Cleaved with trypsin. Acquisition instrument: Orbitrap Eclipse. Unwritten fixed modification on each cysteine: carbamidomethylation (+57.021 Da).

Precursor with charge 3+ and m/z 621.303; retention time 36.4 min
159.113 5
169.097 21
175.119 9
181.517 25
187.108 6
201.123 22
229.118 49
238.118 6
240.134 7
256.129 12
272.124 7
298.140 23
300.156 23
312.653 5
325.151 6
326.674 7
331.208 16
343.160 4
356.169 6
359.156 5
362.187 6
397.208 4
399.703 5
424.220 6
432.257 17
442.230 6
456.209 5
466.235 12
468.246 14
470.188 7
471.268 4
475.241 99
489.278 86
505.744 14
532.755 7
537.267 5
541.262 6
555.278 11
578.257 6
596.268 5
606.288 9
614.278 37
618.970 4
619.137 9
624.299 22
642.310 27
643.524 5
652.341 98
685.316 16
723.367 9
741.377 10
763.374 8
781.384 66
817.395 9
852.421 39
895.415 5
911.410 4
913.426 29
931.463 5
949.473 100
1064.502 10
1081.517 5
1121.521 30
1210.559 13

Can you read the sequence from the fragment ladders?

The precursor is at m/z 621.303, its charge is 3+, and its neutral mass is 1860.887 Da.

y series (read from the C-terminus; start 19.018, water plus a proton):
y1 175.119: +156.101 = R
y ion 331.208: +156.089 = a gap that may be R, or G + V (this step gives no order)
y ion 432.257: +101.049 = T
y ion 489.278: +57.021 = G
y ion 652.341: +163.063 = Y
y ion 781.384: +129.043 = E
y ion 852.421: +71.037 = A
y ion 949.473: +97.052 = P
y ion 1064.502: +115.029 = D
y ion 1121.521: +57.019 = G
Last y ion to whole peptide (MH+): 740.37 = a stretch that the mass alone does not identify

b series | from N-terminus | start H+ (1.007):
b2 229.118: +228.111 = a gap that may be D + L/I, or E + V, or M + P (this step gives no order)
b3 300.156: +71.038 = A
b4 397.208: +97.052 = P
b5 468.246: +71.038 = A
b6 555.278: +87.032 = S
b7 642.310: +87.032 = S
b8 741.377: +99.067 = V
b10 913.426: +172.049 = a gap that may be D + G (this step gives no order)
b12 1081.517: +168.091 = a gap that may be A + P (this step gives no order)
b13 1210.559: +129.042 = E

So far the sequence reads {228.111}APASSVGDPAEYGT{156.089}R, with masses in place of the unread parts.

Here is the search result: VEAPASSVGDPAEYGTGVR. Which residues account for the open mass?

- VE: calculated 228.111, observed 228.111
- GV: calculated 156.090, observed 156.089
Whole peptide: calculated 1860.885 Da, measured 1860.887.

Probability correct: 99%
Matched peaks: int SV-CO (159.113) | int AP (169.097) | y1 (175.119) | int SV (187.108) | a2 (201.123) | b2 (229.118) | int PAS-H2O (238.118) | int APA (240.134) | int PAS (256.129) | int VGD (272.124) | int EAP (298.140) | b3 (300.156) | y6²⁺ (326.674) | y3 (331.208) | int PASS (343.160) | int SVGD (359.156) | b4 (397.208) | y4 (432.257) | int PASSV (442.230) | y9-H2O²⁺ (466.235) | b5 (468.246) | y5-H2O (471.268) | y9²⁺ (475.241) | y5 (489.278) | y10²⁺ (532.755) | b6-H2O (537.267) | b6 (555.278) | b7-H2O (624.299) | b7 (642.310) | y6 (652.341) | b8-H2O (723.367) | b8 (741.377) | y7-H2O (763.374) | y7 (781.384) | y17²⁺ (817.395) | y8 (852.421) | b10-H2O (895.415) | b10 (913.426) | y9-H2O (931.463) | y9 (949.473) | y10 (1064.502) | b12 (1081.517) | y11 (1121.521) | b13 (1210.559)